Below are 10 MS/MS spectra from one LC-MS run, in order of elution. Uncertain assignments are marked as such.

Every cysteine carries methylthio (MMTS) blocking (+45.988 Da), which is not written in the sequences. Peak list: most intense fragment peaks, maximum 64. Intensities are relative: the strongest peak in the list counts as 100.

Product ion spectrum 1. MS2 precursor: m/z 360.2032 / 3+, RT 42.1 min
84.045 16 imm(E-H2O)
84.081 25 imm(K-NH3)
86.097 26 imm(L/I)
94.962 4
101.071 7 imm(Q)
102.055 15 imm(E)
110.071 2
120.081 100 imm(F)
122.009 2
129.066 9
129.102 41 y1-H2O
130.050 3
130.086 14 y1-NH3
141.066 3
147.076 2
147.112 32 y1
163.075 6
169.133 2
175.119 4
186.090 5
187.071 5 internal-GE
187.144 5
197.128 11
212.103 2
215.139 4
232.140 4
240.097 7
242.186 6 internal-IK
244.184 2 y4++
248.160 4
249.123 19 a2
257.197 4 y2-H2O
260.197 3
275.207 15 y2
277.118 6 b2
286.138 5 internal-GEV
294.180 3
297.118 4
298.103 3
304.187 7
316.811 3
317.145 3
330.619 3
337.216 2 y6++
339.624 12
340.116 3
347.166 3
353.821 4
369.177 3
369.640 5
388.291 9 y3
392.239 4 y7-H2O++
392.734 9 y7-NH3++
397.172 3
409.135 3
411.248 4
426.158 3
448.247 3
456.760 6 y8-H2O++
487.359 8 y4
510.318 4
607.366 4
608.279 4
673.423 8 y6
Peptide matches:
- FEQGEVIKK isolated at M+1 (0.99)

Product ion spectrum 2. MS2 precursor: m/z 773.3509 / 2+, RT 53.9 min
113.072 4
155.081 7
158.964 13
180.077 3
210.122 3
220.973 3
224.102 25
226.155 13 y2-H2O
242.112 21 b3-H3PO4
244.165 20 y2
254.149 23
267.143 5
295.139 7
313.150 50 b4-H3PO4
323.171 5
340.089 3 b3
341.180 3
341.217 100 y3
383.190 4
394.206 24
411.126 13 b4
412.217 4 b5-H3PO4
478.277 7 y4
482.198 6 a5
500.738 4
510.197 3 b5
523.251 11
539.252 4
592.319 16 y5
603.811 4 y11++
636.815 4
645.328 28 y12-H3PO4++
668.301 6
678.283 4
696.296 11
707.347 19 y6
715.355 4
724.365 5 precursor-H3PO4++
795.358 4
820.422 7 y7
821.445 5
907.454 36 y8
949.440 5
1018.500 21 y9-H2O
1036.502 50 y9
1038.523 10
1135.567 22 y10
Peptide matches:
- AST[Phospho]AVESLDNHPPK (0.75)
- AS[Phospho]TAVESLDNHPPK (0.20)

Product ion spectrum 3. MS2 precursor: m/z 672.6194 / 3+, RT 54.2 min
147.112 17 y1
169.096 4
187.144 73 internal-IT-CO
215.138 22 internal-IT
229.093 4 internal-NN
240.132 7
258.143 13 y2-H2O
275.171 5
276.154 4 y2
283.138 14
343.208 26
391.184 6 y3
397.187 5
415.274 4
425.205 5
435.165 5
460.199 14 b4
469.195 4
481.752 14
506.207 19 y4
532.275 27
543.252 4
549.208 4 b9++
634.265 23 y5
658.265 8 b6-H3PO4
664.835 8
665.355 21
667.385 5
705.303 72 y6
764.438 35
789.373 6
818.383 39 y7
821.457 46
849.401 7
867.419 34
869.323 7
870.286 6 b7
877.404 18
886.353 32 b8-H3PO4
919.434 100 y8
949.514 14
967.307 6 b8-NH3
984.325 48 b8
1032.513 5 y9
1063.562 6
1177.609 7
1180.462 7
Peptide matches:
- KDTDS[Phospho]ENNITIAQDDEK (0.95)

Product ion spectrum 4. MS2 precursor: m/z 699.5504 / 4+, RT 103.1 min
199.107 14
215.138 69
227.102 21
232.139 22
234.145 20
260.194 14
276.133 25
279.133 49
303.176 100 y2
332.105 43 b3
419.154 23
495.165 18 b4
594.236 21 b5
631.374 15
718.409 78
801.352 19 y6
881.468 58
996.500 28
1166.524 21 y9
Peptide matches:
- TDDYVPEYTETANEHDLGYYDQR isolated at M+1 (0.90)

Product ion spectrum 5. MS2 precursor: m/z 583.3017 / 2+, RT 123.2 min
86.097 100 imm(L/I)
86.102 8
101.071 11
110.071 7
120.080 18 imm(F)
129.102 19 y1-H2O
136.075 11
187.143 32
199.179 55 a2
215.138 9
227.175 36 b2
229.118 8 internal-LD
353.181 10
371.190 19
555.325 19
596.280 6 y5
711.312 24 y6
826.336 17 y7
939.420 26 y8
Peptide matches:
- LLLDN[Deamidated]GFNMK (0.85)

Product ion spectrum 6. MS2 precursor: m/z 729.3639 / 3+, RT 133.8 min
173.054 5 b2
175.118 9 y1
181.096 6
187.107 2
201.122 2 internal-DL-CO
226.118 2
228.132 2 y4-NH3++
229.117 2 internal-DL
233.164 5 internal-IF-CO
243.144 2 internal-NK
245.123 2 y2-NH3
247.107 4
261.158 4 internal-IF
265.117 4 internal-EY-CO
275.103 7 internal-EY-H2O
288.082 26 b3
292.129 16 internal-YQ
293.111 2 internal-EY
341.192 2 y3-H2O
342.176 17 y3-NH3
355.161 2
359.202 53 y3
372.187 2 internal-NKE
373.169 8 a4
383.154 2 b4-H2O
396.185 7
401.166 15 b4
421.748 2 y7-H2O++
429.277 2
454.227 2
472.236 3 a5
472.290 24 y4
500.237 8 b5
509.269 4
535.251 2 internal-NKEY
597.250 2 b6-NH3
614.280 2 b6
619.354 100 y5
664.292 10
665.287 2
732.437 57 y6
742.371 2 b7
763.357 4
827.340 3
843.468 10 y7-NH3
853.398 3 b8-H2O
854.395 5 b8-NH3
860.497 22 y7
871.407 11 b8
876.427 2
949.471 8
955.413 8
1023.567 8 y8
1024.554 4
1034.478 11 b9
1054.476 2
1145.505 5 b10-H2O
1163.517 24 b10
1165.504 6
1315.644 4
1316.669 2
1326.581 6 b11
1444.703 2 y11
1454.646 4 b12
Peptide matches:
- N[Deamidated]GDLVNKEYEYQIFIPSR (0.99)

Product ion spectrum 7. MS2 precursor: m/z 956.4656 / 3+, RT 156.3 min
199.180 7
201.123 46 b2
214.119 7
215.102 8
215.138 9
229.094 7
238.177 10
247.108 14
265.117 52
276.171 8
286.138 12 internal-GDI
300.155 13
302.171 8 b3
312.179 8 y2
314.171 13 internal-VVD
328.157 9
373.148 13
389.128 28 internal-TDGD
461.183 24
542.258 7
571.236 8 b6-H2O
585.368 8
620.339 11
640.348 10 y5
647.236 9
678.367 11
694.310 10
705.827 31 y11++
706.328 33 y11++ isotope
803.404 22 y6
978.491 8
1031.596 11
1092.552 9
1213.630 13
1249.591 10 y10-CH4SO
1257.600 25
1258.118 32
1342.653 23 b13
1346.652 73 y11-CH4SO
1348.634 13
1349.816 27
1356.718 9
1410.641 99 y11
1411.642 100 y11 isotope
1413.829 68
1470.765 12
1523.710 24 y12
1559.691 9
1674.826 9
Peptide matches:
- SLTDGDINNVVDVLPSFEM[Oxidation]YNTLHR isolated at M+2 (0.90)

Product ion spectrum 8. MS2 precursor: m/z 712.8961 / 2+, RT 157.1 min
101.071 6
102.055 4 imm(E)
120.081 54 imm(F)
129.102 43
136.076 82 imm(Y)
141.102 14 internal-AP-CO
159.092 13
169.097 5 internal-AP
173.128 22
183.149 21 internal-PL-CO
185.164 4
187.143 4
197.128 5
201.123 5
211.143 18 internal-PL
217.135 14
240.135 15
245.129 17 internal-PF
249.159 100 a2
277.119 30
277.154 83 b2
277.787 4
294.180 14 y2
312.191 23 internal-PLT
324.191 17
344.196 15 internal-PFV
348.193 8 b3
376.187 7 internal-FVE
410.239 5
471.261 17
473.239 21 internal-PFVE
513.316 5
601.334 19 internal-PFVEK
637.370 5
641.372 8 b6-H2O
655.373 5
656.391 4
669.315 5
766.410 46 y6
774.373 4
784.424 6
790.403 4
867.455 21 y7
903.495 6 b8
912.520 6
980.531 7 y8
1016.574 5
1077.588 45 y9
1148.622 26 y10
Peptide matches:
- IYAPLTPFVEKF (0.99)

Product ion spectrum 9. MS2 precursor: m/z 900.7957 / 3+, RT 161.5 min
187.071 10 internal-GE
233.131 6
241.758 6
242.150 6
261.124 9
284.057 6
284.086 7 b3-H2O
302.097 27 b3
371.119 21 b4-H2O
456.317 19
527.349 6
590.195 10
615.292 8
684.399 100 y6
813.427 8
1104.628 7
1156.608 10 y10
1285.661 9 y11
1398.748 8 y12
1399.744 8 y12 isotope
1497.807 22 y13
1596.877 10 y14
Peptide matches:
- DGESVDASDLLVVLEEETLPPSQKK isolated at M+2 (0.90)

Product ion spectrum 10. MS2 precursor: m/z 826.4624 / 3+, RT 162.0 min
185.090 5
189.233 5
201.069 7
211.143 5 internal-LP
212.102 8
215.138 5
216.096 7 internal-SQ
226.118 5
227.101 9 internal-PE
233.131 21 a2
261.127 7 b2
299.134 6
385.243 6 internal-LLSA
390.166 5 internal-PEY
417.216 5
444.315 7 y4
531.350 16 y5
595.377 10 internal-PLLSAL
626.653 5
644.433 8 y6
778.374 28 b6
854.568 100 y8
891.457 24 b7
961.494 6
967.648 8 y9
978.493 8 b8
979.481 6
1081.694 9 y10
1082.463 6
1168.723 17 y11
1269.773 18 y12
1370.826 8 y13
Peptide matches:
- M[Oxidation]LKPEYLSQTTSNLPLLSALLK isolated at M+1 (0.99)

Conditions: The sample was sourced from Saccharomyces cerevisiae. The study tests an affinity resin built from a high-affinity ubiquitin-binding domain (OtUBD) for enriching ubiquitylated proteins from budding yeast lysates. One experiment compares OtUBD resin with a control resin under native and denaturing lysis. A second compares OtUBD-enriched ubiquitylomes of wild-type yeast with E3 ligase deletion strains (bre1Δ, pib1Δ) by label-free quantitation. Experimental condition: material: whole cell lysate, affinity pulldown eluate; medium: YPD; time: mid-exponential phase. Protease for the digest: trypsin. Tandem mass spectra were obtained on Q Exactive.